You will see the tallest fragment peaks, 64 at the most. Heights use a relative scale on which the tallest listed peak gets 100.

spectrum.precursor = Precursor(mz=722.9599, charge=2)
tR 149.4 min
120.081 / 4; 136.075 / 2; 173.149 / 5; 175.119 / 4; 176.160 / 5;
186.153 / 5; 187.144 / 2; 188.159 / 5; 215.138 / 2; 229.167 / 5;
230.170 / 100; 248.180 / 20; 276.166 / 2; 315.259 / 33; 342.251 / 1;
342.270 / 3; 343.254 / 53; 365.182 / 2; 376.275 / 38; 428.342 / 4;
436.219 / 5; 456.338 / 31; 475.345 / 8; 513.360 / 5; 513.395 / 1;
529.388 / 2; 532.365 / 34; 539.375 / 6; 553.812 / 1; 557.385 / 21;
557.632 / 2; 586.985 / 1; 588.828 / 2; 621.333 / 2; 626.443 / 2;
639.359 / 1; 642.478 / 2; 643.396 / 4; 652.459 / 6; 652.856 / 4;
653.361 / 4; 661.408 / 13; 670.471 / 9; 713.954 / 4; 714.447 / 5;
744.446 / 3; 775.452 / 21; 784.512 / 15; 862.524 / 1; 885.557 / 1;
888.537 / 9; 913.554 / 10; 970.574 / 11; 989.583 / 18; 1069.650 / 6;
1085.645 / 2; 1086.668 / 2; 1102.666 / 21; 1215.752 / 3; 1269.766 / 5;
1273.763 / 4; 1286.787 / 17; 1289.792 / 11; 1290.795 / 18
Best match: (+229.16)-ILTLNEGVK(+229.16) (confidence 0.99)
Molecular formula: C60[13C]8H119N13[15N]2O18; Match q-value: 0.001; Source protein: Serine/threonine-protein phosphatase 2A activator (PTPA, Q15257); Location: 52-60; Order taken from the database: none
Peak identities: 230.170 = cleaved tag | 343.254 = b1+ | 376.275 = y1+ | 532.365 = y3+ | 315.259 = a1+ | 456.338 = b2+ | 775.452 = y5+ | 1102.666 = y8+ | 557.385 = b3+ | 989.583 = y7+ | 784.512 = b5+ | 661.408 = y4+ | 970.574 = b7+ | 913.554 = b6+ | 888.537 = y6+ | 670.471 = b4+ | 475.345 = y2+ | 539.375 = b3-H2O+ | 1069.650 = b8+ | 652.459 = b4-H2O+ | 714.447 = p-NH3++ | 428.342 = a2+ | 643.396 = y4-H2O+ | 713.954 = p-H2O++ | 529.388 = a3+ | 215.138 = int. LT | 187.144 = int. LT-CO | 1085.645 = y8-NH3+ | 642.478 = a4+ | 885.557 = a6+

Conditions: The sample was taken from Homo sapiens. Sample details: material: lung tissue; clinical group: never-smoker lung adenocarcinoma without EGFR or ALK alteration; extract: tryptic peptides, high-pH reversed-phase fraction, global proteome; fraction: 19. The sample was digested using trypsin. The instrument was Q Exactive, and the fragmentation method was HCD.